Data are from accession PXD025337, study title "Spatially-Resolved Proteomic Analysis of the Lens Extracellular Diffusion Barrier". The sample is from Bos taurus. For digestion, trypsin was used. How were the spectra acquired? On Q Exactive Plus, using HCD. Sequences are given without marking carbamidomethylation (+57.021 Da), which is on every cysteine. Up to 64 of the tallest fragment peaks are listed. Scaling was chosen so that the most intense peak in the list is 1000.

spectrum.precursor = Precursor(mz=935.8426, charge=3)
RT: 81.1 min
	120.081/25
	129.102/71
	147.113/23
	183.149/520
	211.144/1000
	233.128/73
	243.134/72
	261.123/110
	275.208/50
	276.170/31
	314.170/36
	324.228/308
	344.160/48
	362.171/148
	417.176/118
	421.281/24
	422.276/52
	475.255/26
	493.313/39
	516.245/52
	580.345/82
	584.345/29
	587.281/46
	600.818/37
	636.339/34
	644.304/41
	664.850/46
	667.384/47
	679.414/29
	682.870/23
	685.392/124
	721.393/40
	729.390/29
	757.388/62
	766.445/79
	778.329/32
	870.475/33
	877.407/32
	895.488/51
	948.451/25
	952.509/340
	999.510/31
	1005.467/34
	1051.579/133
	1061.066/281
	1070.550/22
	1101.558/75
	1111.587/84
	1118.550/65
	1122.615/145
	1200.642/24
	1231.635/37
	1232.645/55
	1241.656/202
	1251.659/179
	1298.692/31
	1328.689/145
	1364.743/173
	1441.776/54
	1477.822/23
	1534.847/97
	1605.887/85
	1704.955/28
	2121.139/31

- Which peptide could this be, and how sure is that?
  PLLPYTPGFDVAGIIEAVGESVSAFKK
Est. probability: 99%

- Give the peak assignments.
  immonium F at 120.081, y1-H2O at 129.102, y1 at 147.113, a2 at 183.149, b2 at 211.144, int. PY-CO at 233.128, int. IE at 243.134, int. PY at 261.123, y2 at 275.208, int. FK at 276.170, int. IEA at 314.170, b3 at 324.228, int. PYT-H2O at 344.160, int. PYT at 362.171, int. PGFD at 417.176, b4 at 421.281, y3 at 422.276, int. LPYT at 475.255, y4 at 493.313, int. PYTPG at 516.245, y5 at 580.345, b5 at 584.345, int. PGFDVA at 587.281, b6-H2O at 667.384, y6 at 679.414, y13 2+ at 682.870, b6 at 685.392, y7 at 766.445, y8 at 895.488, y9 at 952.509, y10 at 1051.579, y21 2+ at 1061.066, b10 at 1101.558, y22 2+ at 1111.587, y11 at 1122.615, y24-H2O 2+ at 1232.645, y24 2+ at 1241.656, y12 at 1251.659, b13 at 1328.689, y13 at 1364.743, b14 at 1441.776, y14 at 1477.822, y15 at 1534.847, y16 at 1605.887, y17 at 1704.955, y21 at 2121.139

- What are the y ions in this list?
  y1, y2, y3, y4, y5, y6, y7, y8, y9, y10, y11, y12, y13, y14, y15, y16, y17, y21, y22 and y24.

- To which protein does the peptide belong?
  Zeta-crystallin (CRYZ, O97764), residues 63 to 89.

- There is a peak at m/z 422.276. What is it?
  The peak at m/z 422.276 comes from y3, that is, the last 3 residues (FKK), charge 1+.